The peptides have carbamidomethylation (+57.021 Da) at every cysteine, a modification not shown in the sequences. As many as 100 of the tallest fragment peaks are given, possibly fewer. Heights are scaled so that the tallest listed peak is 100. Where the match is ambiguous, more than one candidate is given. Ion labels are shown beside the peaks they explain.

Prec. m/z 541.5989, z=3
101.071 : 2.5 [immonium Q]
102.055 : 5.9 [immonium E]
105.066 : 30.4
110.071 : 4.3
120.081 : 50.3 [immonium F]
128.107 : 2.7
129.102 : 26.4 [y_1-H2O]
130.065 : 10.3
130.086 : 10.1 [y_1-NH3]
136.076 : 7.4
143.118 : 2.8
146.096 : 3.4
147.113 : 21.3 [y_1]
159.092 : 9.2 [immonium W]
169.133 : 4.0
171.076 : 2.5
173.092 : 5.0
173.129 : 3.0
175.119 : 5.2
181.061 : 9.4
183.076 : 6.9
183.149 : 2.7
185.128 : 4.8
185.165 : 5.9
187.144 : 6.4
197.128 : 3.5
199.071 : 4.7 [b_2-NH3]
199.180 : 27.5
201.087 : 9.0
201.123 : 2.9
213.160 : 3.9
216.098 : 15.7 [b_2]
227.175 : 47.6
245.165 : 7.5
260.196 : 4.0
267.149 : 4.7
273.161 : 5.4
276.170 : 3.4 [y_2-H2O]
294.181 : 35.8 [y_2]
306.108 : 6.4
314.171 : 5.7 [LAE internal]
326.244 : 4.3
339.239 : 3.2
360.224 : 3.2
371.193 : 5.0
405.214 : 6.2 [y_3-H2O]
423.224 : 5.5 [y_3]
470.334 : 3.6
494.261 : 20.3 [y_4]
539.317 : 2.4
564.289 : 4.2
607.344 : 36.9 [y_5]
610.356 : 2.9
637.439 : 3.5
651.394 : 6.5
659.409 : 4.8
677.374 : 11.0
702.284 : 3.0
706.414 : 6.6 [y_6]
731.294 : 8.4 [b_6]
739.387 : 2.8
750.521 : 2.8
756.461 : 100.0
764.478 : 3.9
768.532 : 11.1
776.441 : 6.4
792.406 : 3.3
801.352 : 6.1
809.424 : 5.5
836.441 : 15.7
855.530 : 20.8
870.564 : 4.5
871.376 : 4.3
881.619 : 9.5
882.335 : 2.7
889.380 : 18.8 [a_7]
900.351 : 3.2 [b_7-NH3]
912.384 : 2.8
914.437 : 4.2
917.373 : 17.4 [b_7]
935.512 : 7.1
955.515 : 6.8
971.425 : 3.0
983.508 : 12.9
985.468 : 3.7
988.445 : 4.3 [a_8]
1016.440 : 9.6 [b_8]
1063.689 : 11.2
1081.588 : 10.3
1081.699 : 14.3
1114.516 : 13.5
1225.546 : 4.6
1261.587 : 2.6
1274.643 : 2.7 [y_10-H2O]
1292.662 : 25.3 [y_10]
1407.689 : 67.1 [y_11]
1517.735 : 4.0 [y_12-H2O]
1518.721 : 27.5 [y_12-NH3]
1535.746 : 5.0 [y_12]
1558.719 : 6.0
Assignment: SQDERDWVLAEFK (0.99)
Mods: none | Formula: C72H107N19O24 | Theoretical neutral mass: 1621.7736 Da | Intensity explained: 43% | Backbone bonds with an ion: 10 of 12 | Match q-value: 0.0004 | Observed mass: 1621.775 Da | Order not shown by the fragments: E4-D6

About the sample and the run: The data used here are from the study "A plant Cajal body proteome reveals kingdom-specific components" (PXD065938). Taxonomy: Nicotiana benthamiana. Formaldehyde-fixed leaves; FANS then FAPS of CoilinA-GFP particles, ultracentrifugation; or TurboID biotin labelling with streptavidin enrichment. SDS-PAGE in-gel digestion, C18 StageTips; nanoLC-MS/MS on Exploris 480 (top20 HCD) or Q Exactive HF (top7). Sample details: material: leaf nuclear fractions and isolated Cajal bodies; extract: fluorescence-activated sorted nuclei and particles, crosslink reversed; method: label-free, Orbitrap Exploris 480, top20 HCD; pooled peak list. The protein sample was treated with trypsin for digestion. Processing: isotope clusters collapsed and converted to charge 1; other peaks left as measured.